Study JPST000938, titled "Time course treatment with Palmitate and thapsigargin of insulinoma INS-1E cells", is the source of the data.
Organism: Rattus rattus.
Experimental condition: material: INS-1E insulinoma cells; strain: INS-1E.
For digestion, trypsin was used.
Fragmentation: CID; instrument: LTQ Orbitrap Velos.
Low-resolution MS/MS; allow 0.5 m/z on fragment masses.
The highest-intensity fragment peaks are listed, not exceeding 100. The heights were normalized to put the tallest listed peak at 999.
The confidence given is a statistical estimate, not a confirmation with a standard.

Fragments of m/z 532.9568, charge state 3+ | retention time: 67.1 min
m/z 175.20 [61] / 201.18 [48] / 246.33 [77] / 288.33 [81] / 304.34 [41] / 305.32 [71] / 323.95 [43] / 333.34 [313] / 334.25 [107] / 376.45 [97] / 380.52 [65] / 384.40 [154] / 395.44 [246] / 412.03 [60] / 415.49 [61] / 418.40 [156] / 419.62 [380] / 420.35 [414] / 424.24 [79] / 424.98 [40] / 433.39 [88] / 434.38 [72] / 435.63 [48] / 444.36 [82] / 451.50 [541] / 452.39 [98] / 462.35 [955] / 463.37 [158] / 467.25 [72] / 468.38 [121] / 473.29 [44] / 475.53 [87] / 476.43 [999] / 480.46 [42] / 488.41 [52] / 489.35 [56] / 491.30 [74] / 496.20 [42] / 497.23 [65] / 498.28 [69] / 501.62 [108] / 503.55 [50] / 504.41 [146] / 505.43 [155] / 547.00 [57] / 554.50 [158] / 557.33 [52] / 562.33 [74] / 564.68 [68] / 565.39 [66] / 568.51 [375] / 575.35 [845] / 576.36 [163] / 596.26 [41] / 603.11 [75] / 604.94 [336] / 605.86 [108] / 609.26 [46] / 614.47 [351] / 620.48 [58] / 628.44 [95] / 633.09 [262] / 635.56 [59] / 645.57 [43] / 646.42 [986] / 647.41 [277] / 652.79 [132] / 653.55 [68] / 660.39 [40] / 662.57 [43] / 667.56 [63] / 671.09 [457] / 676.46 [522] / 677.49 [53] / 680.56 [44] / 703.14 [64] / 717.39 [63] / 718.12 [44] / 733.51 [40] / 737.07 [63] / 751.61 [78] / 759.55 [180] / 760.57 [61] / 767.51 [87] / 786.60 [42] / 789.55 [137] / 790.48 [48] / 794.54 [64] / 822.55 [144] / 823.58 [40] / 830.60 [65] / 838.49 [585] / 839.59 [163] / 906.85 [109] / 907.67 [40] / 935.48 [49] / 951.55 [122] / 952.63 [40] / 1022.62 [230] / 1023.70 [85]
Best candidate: [iTRAQ8plex]-LADM[Dioxidation]ALALESAR
Confidence in the match: 0.90
Modified residues: an iTRAQ 8-plex tag on the N-terminus and dioxidation on M4 | Formula: C60[13C]7H117N18[15N]O23S | Theoretical neutral mass: 1595.8496 Da | Precursor mass error: -0.6 ppm | Bond coverage: 10 of 11 | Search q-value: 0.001
Interpreted peaks: y1 +R at 175.20; y2 +A at 246.33; y3 +S at 333.34; y4 +E at 462.35; y5 +L at 575.35; y5(2+) at 288.33; y6 +A at 646.42; y6(2+) at 323.95; y7 +L at 759.55; y8 +A at 830.60; b1 +[iTRAQ8plex]-L at 418.40; b2 +A at 489.35; b4 +DM[Dioxidation] at 767.51; b4(2+) at 384.40; b5 +A at 838.49; b6 +L at 951.55; b6(2+) at 476.43; b7 +A at 1022.62; b8(2+) +L at 568.51; b9(2+) +E at 633.09; b10(2+) +S at 676.46; y4-18 at 444.36; y5-18 at 557.33; y6-18 at 628.44; y4 13C at 463.37; y5 13C at 576.36; y6 13C at 647.41; y7 13C at 760.57; b5 13C at 839.59; b6 13C at 952.63; b7 13C at 1023.70